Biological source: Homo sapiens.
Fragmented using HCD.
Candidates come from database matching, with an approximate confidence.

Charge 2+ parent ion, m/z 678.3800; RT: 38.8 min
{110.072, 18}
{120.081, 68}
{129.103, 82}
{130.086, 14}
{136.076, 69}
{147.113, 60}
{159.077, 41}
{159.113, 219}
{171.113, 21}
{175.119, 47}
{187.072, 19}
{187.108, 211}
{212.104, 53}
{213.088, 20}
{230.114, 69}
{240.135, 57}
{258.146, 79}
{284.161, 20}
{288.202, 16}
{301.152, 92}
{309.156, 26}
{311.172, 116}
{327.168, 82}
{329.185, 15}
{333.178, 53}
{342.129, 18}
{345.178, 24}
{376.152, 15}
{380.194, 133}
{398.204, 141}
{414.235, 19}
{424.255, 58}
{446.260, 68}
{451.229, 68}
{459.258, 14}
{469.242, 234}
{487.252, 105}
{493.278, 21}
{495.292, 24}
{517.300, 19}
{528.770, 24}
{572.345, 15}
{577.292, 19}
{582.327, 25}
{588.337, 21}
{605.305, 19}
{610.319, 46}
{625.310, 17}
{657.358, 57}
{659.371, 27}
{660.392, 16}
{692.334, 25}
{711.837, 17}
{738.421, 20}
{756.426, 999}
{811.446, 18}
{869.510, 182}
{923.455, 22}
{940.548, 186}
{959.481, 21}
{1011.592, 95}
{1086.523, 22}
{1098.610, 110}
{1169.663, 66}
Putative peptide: SVASAAIPAAAIGEK (confidence 0.99)
Intensity explained: 80% | Cleavages seen: 12 of 14 | Taxon: Homo sapiens | Neutral mass: 1354.745 Da
Ions assigned: y1-18 129.10 | y1-17 130.09 | y1 147.11 | int. AS 159.08 | a2 159.11 | int. VA 171.11 | int. GE 187.07 | b2 187.11 | int. ASA-18 212.10 | int. ASA 230.11 | b3-18 240.14 | b3 258.15 | int. ASAA 301.15 | int. PAAA 311.17 | b4-18 327.17 | int. VASA 329.19 | y3 333.18 | b4 345.18 | b5-18 398.20 | int. PAAAI 424.26 | y4 446.26 | a6 459.26 | b6-18 469.24 | b6 487.25 | y5 517.30 | b7-18 582.33 | y6 588.34 | y7 659.37 | y8-18 738.42 | y8 756.43 | y9 869.51 | y10 940.55 | y11 1011.59 | y12 1098.61 | y13 1169.66